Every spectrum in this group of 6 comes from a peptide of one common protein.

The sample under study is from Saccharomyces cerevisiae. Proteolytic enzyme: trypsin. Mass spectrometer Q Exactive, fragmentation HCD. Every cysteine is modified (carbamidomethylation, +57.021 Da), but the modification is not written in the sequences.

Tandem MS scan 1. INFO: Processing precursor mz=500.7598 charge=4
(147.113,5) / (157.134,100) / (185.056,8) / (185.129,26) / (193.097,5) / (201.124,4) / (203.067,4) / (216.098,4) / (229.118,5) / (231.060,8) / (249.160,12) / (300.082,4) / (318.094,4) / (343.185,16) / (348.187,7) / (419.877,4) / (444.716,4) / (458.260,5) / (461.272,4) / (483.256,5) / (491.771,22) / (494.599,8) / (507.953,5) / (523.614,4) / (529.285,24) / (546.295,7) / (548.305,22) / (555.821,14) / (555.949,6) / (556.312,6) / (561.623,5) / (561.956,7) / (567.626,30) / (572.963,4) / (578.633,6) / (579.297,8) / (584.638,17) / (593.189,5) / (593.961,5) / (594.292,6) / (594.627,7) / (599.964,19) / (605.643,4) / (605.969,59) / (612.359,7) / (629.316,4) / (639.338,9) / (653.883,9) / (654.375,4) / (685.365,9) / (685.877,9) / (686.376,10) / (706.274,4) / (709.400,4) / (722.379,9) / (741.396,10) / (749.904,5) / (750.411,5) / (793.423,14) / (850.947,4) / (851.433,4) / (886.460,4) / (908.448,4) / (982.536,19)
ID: ALDN(+0.98)SQM(+15.99)IKPSLHSLSNK
Chance of being right: 95%
Annotated peaks:
(147.113,5) y1 / (157.134,100) a2 / (185.056,8) internal N(+0.98)S-H2O / (185.129,26) b2 / (193.097,5) none / (201.124,4) internal SL / (203.067,4) internal N(+0.98)S / (216.098,4) internal SQ / (229.118,5) internal LD / (231.060,8) internal DN(+0.98) / (249.160,12) none / (300.082,4) internal DN(+0.98)S-H2O / (318.094,4) internal DN(+0.98)S / (343.185,16) y6²⁺ / (348.187,7) y3 / (419.877,4) none / (444.716,4) none / (458.260,5) none / (461.272,4) y4 / (483.256,5) y9-NH3²⁺ / (491.771,22) y9²⁺ / (494.599,8) none / (507.953,5) none / (523.614,4) none / (529.285,24) y14³⁺ / (546.295,7) none / (548.305,22) y5 / (555.821,14) y10²⁺ / (555.949,6) none / (556.312,6) none / (561.623,5) none / (561.956,7) none / (567.626,30) y15³⁺ / (572.963,4) none / (578.633,6) none / (579.297,8) none / (584.638,17) none / (593.189,5) none / (593.961,5) none / (594.292,6) none / (594.627,7) none / (599.964,19) none / (605.643,4) none / (605.969,59) y16³⁺ / (612.359,7) y11²⁺ / (629.316,4) none / (639.338,9) none / (653.883,9) none / (654.375,4) none / (685.365,9) y6 / (685.877,9) y12²⁺ / (686.376,10) y12²⁺ iso1 / (706.274,4) none / (709.400,4) none / (722.379,9) none / (741.396,10) y13-NH3²⁺ / (749.904,5) y13²⁺ / (750.411,5) y13²⁺ iso1 / (793.423,14) y14²⁺ / (850.947,4) none / (851.433,4) none / (886.460,4) none / (908.448,4) y16²⁺ / (982.536,19) y9

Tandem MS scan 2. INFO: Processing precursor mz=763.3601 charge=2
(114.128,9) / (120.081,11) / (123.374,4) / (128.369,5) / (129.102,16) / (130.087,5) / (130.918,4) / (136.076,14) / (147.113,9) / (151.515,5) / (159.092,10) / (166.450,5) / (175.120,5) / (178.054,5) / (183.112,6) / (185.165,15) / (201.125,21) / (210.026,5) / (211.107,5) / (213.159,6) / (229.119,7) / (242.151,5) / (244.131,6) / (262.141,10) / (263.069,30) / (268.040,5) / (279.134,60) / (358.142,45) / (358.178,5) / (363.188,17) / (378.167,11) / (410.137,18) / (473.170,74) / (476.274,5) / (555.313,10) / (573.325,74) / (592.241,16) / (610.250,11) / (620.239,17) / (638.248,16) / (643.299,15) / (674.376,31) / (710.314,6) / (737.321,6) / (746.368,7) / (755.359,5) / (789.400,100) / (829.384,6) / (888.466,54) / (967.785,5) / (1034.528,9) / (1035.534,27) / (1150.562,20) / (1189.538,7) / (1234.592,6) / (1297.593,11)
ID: EVM(+15.99)DFVN(+0.98)TPLTDK
Chance of being right: 99%
Annotated peaks:
(114.128,9) none / (120.081,11) F immonium / (123.374,4) none / (128.369,5) none / (129.102,16) y1-H2O / (130.087,5) y1-NH3 / (130.918,4) none / (136.076,14) none / (147.113,9) y1 / (151.515,5) none / (159.092,10) none / (166.450,5) none / (175.120,5) none / (178.054,5) none / (183.112,6) none / (185.165,15) none / (201.125,21) a2 / (210.026,5) none / (211.107,5) b2-H2O / (213.159,6) none / (229.119,7) b2 / (242.151,5) none / (244.131,6) y2-H2O / (262.141,10) y2 / (263.069,30) internal M(+15.99)D / (268.040,5) none / (279.134,60) none / (358.142,45) b3-H2O / (358.178,5) none / (363.188,17) y3 / (378.167,11) none / (410.137,18) internal M(+15.99)DF / (473.170,74) b4-H2O / (476.274,5) y4 / (555.313,10) y5-H2O / (573.325,74) y5 / (592.241,16) none / (610.250,11) a5 / (620.239,17) b5-H2O / (638.248,16) b5 / (643.299,15) none / (674.376,31) y6 / (710.314,6) none / (737.321,6) b6 / (746.368,7) none / (755.359,5) none / (789.400,100) y7 / (829.384,6) none / (888.466,54) y8 / (967.785,5) none / (1034.528,9) none / (1035.534,27) y9 / (1150.562,20) y10 / (1189.538,7) none / (1234.592,6) none / (1297.593,11) y11

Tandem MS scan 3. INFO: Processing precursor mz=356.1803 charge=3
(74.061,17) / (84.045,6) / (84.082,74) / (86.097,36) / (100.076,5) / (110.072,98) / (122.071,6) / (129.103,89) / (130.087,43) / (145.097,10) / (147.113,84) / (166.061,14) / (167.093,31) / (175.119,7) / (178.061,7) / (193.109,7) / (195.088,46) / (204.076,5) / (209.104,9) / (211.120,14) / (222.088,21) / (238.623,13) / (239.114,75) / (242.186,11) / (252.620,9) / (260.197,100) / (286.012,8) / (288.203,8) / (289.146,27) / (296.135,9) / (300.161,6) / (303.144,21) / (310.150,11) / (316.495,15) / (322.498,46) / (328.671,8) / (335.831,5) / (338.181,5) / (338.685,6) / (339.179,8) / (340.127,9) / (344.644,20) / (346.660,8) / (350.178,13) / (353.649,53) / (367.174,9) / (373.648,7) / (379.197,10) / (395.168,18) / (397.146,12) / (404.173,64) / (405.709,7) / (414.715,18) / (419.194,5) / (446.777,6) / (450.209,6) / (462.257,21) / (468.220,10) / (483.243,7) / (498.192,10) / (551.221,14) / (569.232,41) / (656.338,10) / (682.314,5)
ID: THATGHSDIK
Chance of being right: 99%
Annotated peaks:
(74.061,17) y1²⁺ / (84.045,6) none / (84.082,74) K-NH3 immonium / (86.097,36) L/I immonium / (100.076,5) none / (110.072,98) H immonium / (122.071,6) none / (129.103,89) y1-H2O / (130.087,43) y1-NH3 / (145.097,10) none / (147.113,84) y1 / (166.061,14) none / (167.093,31) internal GH-CO / (175.119,7) none / (178.061,7) none / (193.109,7) none / (195.088,46) internal GH / (204.076,5) none / (209.104,9) internal HA / (211.120,14) a2 / (222.088,21) none / (238.623,13) none / (239.114,75) b2 / (242.186,11) y2-H2O / (252.620,9) none / (260.197,100) y2 / (286.012,8) none / (288.203,8) none / (289.146,27) none / (296.135,9) internal TGH / (300.161,6) y5²⁺ / (303.144,21) b6²⁺ / (310.150,11) b3 / (316.495,15) none / (322.498,46) y9³⁺ / (328.671,8) y6²⁺ / (335.831,5) none / (338.181,5) none / (338.685,6) none / (339.179,8) none / (340.127,9) internal HSD / (344.644,20) none / (346.660,8) b7²⁺ / (350.178,13) precursor-H2O³⁺ / (353.649,53) none / (367.174,9) internal HATG / (373.648,7) none / (379.197,10) y7²⁺ / (395.168,18) b8-H2O²⁺ / (397.146,12) internal GHSD / (404.173,64) b8²⁺ / (405.709,7) y8-H2O²⁺ / (414.715,18) y8²⁺ / (419.194,5) none / (446.777,6) none / (450.209,6) b5-H2O / (462.257,21) y4 / (468.220,10) b5 / (483.243,7) y9²⁺ / (498.192,10) none / (551.221,14) none / (569.232,41) none / (656.338,10) y6 / (682.314,5) none

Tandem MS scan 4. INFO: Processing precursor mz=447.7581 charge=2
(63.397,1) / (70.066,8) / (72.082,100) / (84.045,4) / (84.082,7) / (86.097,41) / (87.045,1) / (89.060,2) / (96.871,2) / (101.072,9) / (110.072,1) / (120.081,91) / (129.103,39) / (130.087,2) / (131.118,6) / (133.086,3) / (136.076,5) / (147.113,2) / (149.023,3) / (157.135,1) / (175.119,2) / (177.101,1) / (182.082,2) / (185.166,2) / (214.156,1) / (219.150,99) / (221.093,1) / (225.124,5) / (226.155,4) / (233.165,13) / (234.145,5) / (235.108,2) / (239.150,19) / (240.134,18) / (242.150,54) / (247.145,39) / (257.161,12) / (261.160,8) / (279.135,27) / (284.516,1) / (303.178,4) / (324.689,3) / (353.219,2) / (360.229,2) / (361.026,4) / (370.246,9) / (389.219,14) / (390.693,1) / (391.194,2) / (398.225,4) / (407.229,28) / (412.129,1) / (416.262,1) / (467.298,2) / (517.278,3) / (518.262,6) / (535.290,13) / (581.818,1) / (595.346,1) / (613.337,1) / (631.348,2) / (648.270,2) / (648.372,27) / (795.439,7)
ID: VFLQKPY
Chance of being right: 99%
Annotated peaks:
(63.397,1) none / (70.066,8) P immonium / (72.082,100) V immonium / (84.045,4) Q-NH3 immonium / (84.082,7) K-NH3 immonium / (86.097,41) L/I immonium / (87.045,1) none / (89.060,2) none / (96.871,2) none / (101.072,9) Q immonium / (110.072,1) none / (120.081,91) F immonium / (129.103,39) none / (130.087,2) none / (131.118,6) none / (133.086,3) none / (136.076,5) Y immonium / (147.113,2) none / (149.023,3) none / (157.135,1) none / (175.119,2) none / (177.101,1) none / (182.082,2) y1 / (185.166,2) none / (214.156,1) internal LQ-CO / (219.150,99) a2 / (221.093,1) none / (225.124,5) none / (226.155,4) internal KP / (233.165,13) internal FL-CO / (234.145,5) none / (235.108,2) none / (239.150,19) none / (240.134,18) none / (242.150,54) internal LQ / (247.145,39) b2 / (257.161,12) internal QK / (261.160,8) internal FL / (279.135,27) y2 / (284.516,1) none / (303.178,4) none / (324.689,3) y5²⁺ / (353.219,2) none / (360.229,2) b3 / (361.026,4) none / (370.246,9) internal LQK / (389.219,14) y3-H2O / (390.693,1) none / (391.194,2) none / (398.225,4) y6²⁺ / (407.229,28) y3 / (412.129,1) none / (416.262,1) none / (467.298,2) internal LQKP / (517.278,3) y4-H2O / (518.262,6) y4-NH3 / (535.290,13) y4 / (581.818,1) none / (595.346,1) none / (613.337,1) none / (631.348,2) y5-NH3 / (648.270,2) none / (648.372,27) y5 / (795.439,7) y6

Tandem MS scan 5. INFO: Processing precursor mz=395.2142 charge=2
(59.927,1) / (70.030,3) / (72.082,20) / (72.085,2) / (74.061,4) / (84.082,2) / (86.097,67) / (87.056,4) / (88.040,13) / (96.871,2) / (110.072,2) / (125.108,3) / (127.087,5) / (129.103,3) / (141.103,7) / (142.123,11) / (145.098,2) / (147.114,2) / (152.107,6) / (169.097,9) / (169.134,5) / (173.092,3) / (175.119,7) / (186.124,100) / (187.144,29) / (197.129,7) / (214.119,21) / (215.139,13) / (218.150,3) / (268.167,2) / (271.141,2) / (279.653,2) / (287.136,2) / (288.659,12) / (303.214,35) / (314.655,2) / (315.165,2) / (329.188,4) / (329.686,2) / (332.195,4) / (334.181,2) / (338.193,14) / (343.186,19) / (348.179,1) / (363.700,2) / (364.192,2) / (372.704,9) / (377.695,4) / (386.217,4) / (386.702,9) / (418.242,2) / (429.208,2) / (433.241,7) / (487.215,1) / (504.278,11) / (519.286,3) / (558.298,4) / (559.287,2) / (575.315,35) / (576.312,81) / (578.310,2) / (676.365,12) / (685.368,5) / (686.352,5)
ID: NVGTDKR
Chance of being right: 99%
Annotated peaks:
(59.927,1) none / (70.030,3) none / (72.082,20) V immonium / (72.085,2) none / (74.061,4) T immonium / (84.082,2) K-NH3 immonium / (86.097,67) none / (87.056,4) a1 / (88.040,13) D immonium / (96.871,2) none / (110.072,2) none / (125.108,3) none / (127.087,5) none / (129.103,3) none / (141.103,7) none / (142.123,11) none / (145.098,2) none / (147.114,2) none / (152.107,6) none / (169.097,9) none / (169.134,5) none / (173.092,3) none / (175.119,7) y1 / (186.124,100) a2 / (187.144,29) none / (197.129,7) none / (214.119,21) b2 / (215.139,13) none / (218.150,3) none / (268.167,2) none / (271.141,2) b3 / (279.653,2) y5-H2O²⁺ / (287.136,2) none / (288.659,12) y5²⁺ / (303.214,35) y2 / (314.655,2) none / (315.165,2) none / (329.188,4) y6-H2O²⁺ / (329.686,2) none / (332.195,4) none / (334.181,2) none / (338.193,14) y6²⁺ / (343.186,19) none / (348.179,1) none / (363.700,2) none / (364.192,2) none / (372.704,9) none / (377.695,4) none / (386.217,4) none / (386.702,9) precursor-NH3²⁺ / (418.242,2) y3 / (429.208,2) none / (433.241,7) none / (487.215,1) b5 / (504.278,11) none / (519.286,3) y4 / (558.298,4) y5-H2O / (559.287,2) y5-NH3 / (575.315,35) none / (576.312,81) y5 / (578.310,2) none / (676.365,12) none / (685.368,5) none / (686.352,5) none

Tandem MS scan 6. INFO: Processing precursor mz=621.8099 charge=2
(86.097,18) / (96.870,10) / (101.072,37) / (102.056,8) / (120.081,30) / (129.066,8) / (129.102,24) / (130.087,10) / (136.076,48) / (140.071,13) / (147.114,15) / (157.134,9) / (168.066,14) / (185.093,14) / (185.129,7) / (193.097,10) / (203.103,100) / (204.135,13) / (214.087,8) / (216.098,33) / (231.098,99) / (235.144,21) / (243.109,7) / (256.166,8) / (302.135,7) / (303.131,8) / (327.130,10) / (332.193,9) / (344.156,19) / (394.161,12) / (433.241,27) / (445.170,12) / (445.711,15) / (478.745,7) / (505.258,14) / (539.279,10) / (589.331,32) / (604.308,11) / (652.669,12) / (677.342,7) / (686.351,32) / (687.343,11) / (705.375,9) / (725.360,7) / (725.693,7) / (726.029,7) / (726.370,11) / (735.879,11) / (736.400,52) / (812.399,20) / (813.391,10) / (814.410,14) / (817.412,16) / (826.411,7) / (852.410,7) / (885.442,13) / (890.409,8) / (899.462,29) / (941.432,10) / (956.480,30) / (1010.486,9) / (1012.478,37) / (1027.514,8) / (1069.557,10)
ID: TNQYFGVTQGK
Chance of being right: 99%
Annotated peaks:
(86.097,18) none / (96.870,10) none / (101.072,37) Q immonium / (102.056,8) none / (120.081,30) F immonium / (129.066,8) none / (129.102,24) y1-H2O / (130.087,10) y1-NH3 / (136.076,48) Y immonium / (140.071,13) none / (147.114,15) y1 / (157.134,9) none / (168.066,14) none / (185.093,14) none / (185.129,7) none / (193.097,10) none / (203.103,100) none / (204.135,13) y2 / (214.087,8) none / (216.098,33) b2 / (231.098,99) none / (235.144,21) none / (243.109,7) none / (256.166,8) none / (302.135,7) none / (303.131,8) none / (327.130,10) b3-NH3 / (332.193,9) y3 / (344.156,19) b3 / (394.161,12) none / (433.241,27) y4 / (445.170,12) none / (445.711,15) none / (478.745,7) none / (505.258,14) y9-H2O²⁺ / (539.279,10) none / (589.331,32) y6 / (604.308,11) none / (652.669,12) none / (677.342,7) none / (686.351,32) none / (687.343,11) none / (705.375,9) none / (725.360,7) none / (725.693,7) none / (726.029,7) none / (726.370,11) none / (735.879,11) none / (736.400,52) y7 / (812.399,20) none / (813.391,10) none / (814.410,14) none / (817.412,16) none / (826.411,7) none / (852.410,7) none / (885.442,13) none / (890.409,8) none / (899.462,29) y8 / (941.432,10) none / (956.480,30) none / (1010.486,9) y9-NH3 / (1012.478,37) none / (1027.514,8) y9 / (1069.557,10) none

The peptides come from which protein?
RNA polymerase-associated protein RTF1 (RTF1, P53064).

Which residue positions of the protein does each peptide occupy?
THATGHSDIK (153-162), NVGTDKR (275-281), VFLQKPY (295-301), TNQYFGVTQGK (308-318), ALDNSQMIKPSLHSLSNK (344-361), EVMDFVNTPLTDK (364-376).

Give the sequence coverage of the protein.
12% (66 of 558 residues).